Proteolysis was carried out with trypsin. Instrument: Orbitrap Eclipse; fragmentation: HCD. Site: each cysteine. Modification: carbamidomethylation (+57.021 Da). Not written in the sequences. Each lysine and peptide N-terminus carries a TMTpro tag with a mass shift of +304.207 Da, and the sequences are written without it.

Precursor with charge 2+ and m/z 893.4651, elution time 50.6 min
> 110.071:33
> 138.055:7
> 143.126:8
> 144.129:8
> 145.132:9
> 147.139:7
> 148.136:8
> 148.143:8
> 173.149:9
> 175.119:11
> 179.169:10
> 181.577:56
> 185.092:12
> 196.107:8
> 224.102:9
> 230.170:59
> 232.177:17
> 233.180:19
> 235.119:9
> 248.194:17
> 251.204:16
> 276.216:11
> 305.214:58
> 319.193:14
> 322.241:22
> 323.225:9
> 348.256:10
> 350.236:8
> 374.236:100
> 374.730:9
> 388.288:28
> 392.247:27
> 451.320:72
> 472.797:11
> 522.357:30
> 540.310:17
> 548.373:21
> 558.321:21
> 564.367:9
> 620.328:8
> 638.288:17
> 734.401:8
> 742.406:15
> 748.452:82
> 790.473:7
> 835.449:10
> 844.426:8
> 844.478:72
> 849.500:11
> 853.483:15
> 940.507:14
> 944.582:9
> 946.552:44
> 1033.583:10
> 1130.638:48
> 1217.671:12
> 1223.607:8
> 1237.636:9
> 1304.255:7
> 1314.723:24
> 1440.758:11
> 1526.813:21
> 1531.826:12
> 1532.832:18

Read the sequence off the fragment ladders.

A precursor at m/z 893.4651 with charge 2+ means a neutral mass of 1784.916 Da.

y ladder, read from the C-terminal end, beginning with water plus a proton (19.018):
y1 451.320: +432.302 = K(+304.21)
y2 522.357: +71.037 = A
y4 748.452: +226.095 = a gap that may be E + P (this step gives no order)
y5 849.500: +101.048 = T
y6 946.552: +97.052 = P
y7 1033.583: +87.031 = S
y8 1130.638: +97.055 = P
y9 1217.671: +87.033 = S
y10 1314.723: +97.052 = P
End of the y ladder to MH+: 471.20 = S(+79.97) with the terminal +304.21

These singly charged ions give only part of the sequence: S[+79.9663]PSPSPT<226.095>AK.

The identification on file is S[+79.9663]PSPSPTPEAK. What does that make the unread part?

- PE: calculated 226.095, observed 226.095
The whole peptide comes to 1784.921 Da, against 1784.916 measured.

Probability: 0.99
Fragment annotation: {"451.320": "y1", "522.357": "y2", "748.452": "y4", "849.500": "y5", "946.552": "y6", "1033.583": "y7", "1130.638": "y8", "1217.671": "y9", "1314.723": "y10", "558.321": "b3-H3PO4", "638.288": "b3-H2O", "742.406": "b5-H3PO4", "940.507": "b7-H3PO4", "1237.636": "b10-H3PO4", "844.478": "precursor-H3PO4++", "305.214": "intact tag"}